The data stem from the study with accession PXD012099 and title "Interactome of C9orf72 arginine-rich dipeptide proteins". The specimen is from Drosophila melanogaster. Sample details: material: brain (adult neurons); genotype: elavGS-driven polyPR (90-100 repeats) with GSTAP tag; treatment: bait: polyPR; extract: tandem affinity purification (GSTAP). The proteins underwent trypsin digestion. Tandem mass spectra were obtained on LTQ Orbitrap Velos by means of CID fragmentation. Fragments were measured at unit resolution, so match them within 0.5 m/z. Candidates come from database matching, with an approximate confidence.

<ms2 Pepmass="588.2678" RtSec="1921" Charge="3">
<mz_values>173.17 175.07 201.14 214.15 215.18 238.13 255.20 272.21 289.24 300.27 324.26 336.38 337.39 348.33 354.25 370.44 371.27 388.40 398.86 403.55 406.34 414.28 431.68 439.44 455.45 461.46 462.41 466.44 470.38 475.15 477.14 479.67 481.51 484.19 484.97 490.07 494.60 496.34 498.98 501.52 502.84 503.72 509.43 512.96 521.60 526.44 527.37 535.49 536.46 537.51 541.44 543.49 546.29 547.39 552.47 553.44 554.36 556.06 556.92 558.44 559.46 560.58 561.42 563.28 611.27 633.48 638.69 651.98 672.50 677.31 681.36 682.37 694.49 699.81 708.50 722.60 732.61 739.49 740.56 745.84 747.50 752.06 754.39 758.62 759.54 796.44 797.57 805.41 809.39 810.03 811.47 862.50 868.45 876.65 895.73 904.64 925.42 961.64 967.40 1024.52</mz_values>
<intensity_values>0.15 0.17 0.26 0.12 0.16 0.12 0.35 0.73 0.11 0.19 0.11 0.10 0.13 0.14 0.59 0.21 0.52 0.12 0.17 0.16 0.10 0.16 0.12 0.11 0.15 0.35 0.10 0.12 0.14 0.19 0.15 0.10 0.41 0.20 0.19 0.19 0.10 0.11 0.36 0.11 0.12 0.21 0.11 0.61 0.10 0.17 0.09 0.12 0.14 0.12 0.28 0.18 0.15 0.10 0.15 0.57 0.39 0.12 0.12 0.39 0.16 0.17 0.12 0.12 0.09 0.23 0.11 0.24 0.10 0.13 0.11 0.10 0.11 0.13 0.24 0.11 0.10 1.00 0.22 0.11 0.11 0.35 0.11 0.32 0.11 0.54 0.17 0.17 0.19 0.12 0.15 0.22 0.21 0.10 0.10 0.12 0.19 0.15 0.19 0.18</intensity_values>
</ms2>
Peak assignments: y3 at 348.33, y4 at 461.46, y6 at 739.49, y9(2+) at 477.14, y10(2+) at 541.44, b3 at 324.26, b5 at 611.27, b7 at 811.47, b8 at 868.45, b9 at 925.42, b10 at 1024.52, b10(2+) at 512.96, b12(2+) at 651.98, b13(2+) at 708.50, b14(2+) at 752.06, y4 isotope at 462.41, y6 isotope at 740.56
Possible sequences:
1. GEHTE[Carbamidomethyl]AEGGVYDISNK, probability 30%
2. GEH[Carbamidomethyl]TEAEGGVYDISNK, probability 20%
3. GE[Carbamidomethyl]HTEAEGGVYDISNK, probability 10%
4. GEHTEAEGGVYD[Carbamidomethyl]ISNK, probability 5%
Measured neutral mass: 1761.782 Da